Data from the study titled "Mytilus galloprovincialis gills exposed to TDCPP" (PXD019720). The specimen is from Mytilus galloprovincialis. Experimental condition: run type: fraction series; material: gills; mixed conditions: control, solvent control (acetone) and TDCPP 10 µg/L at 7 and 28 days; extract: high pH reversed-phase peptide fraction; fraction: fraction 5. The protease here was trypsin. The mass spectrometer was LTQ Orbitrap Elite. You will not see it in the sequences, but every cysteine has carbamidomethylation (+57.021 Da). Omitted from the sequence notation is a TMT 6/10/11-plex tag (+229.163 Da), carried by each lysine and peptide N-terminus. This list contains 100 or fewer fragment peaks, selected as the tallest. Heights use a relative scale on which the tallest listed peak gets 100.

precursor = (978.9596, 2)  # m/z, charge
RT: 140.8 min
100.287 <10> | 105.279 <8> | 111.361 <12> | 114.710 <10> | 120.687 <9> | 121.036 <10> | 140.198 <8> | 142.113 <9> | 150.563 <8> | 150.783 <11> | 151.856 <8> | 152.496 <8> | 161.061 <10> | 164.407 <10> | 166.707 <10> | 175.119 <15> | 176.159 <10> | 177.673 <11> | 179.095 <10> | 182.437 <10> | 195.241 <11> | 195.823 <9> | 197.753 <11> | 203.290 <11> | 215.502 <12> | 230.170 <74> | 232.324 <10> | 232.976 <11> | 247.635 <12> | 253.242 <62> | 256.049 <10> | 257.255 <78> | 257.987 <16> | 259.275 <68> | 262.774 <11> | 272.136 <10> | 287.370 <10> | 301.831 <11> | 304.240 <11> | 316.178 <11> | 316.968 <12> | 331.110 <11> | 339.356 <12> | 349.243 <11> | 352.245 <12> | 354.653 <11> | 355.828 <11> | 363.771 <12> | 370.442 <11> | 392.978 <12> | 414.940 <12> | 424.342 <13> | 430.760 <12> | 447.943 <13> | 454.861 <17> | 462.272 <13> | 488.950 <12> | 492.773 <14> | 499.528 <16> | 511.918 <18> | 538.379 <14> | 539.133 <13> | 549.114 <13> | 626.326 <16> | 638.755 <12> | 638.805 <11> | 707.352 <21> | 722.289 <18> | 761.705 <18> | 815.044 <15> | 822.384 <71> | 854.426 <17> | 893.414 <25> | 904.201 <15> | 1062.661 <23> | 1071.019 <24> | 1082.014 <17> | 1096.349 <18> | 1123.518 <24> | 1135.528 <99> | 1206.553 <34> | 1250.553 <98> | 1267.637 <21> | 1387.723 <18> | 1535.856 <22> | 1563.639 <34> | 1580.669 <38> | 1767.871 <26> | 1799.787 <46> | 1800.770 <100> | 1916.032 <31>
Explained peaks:
ion	m/z
y1	175.119
y11	1250.553
y15	1580.669
b5	707.352
b6	822.384
b7	893.414
b10	1206.553
y2-NH3	272.136
y15-NH3	1563.639
a1	349.243
cleaved tag	230.170
Rank 1: FGSADDAQNAISMMNR, 0.90
Modifications: only the fixed ones
Formula: C77[13C]4H130N23[15N]O28S2
Monoisotopic mass: 1955.9032 Da
Matched intensity: 23%
Bond coverage: 6 of 15
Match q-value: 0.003
From protein: RRM domain-containing protein (MGAL_10B088761, A0A8B6H7K9)
Taxon: Mytilus galloprovincialis
Observed mass: 1955.905 Da